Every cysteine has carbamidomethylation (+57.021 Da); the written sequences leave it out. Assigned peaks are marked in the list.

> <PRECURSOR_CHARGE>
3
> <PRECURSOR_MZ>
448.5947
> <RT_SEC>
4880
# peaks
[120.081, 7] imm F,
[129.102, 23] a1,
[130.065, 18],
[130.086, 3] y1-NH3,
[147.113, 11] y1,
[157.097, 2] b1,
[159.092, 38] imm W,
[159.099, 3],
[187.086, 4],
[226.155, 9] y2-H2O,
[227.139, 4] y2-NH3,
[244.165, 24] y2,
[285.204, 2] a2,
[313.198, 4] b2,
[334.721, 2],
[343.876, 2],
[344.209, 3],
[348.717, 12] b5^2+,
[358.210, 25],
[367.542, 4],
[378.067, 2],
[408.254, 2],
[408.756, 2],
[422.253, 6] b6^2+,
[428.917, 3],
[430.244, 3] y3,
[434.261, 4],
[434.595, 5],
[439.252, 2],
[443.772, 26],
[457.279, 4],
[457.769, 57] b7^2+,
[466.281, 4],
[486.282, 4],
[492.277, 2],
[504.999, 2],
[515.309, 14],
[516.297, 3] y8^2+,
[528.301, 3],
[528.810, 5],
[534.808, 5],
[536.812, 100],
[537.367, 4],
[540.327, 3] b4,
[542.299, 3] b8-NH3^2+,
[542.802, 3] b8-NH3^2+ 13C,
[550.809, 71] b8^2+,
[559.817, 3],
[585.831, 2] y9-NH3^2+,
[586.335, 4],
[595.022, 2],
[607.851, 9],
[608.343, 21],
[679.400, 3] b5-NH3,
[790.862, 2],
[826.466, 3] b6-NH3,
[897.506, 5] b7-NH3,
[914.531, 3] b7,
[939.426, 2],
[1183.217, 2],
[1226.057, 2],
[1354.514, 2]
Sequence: [Carbamyl]-LRINRFAWPK (0.75)

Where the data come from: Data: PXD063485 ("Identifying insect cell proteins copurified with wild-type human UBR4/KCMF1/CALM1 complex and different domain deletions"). organism=Trichoplusia ni. Enzyme: trypsin. Which instrument and fragmentation? Orbitrap Exploris 480 and HCD.